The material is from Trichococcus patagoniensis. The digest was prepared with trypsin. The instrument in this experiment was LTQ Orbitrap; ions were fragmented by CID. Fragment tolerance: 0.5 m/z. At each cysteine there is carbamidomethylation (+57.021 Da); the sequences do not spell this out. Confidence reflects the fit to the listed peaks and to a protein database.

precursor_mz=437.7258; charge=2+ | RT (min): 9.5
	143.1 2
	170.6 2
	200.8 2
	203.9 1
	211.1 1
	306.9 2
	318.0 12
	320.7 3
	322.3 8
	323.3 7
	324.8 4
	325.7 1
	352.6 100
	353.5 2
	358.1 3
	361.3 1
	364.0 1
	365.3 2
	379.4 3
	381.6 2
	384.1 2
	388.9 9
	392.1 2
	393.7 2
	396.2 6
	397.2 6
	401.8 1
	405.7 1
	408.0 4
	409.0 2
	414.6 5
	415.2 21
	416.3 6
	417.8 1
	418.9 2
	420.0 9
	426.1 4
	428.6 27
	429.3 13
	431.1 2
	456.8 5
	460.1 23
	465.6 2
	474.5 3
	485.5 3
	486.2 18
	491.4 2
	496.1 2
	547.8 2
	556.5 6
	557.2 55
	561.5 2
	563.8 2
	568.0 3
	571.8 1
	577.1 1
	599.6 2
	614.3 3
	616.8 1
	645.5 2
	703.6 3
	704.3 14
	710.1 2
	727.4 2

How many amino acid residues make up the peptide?
It has 9 residues.

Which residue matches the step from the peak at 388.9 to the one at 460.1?
Measured gap 71.2 versus residue mass 71.0: a match to alanine (A).

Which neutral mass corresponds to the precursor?
In daltons, 873.437, from (m/z − 1.00728) × 2.

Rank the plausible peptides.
{"GLM[Oxidation]AAPNGK": 0.99}

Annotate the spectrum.
143.1,a2
318.0,b3 or y3
352.6,y7++
388.9,b4
415.2,y4
416.3,y4 isotope
428.6,parent-H2O++
460.1,b5
486.2,y5
557.2,y6
704.3,y7

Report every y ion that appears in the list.
y4, y5, y6 and y7.

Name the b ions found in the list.
b4 and b5.